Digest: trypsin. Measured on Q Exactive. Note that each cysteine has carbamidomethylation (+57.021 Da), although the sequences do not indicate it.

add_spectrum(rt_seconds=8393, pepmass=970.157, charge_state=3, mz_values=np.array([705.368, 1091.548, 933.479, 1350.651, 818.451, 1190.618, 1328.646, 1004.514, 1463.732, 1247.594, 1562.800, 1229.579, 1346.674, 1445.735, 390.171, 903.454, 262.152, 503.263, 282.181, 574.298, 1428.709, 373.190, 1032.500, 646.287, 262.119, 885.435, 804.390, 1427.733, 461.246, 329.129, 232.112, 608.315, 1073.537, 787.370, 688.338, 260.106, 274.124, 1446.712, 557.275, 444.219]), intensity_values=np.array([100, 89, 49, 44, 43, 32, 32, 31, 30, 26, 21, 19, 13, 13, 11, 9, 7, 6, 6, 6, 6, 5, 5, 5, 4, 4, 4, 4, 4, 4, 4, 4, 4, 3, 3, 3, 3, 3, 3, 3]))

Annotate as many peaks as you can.
y2 = 262.152 | y4 = 461.246 | y5 = 608.315 | y6 = 705.368 | y7 = 818.451 | y8 = 933.479 | y9 = 1004.514 | y10 = 1091.548 | y11 = 1190.618 | y12 = 1350.651 | y13 = 1463.732 | y14 = 1562.800 | b2 = 262.119 | b4 = 503.263 | b5 = 574.298 | b7 = 804.390 | b8 = 903.454 | b9 = 1032.500 | b11 = 1247.594 | b13 = 1445.735 | y4-17 = 444.219 | y6-17 = 688.338 | y10-18 = 1073.537 | y13-17 = 1446.712 | b5-17 = 557.275 | b7-17 = 787.370 | b11-18 = 1229.579 | b12-18 = 1328.646 | b13-17 = 1428.709 | int(CV-28) = 232.112 | int(CV) = 260.106 | int(LC) = 274.124 | int(VLC) = 373.190

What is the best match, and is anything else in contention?
FNQLATEVENTVVLCVSADLPFAQSR
Conf.: 0.99

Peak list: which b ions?
b2, b4, b5, b7, b8, b9, b11 and b13.

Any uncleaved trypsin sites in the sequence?
Count: 0.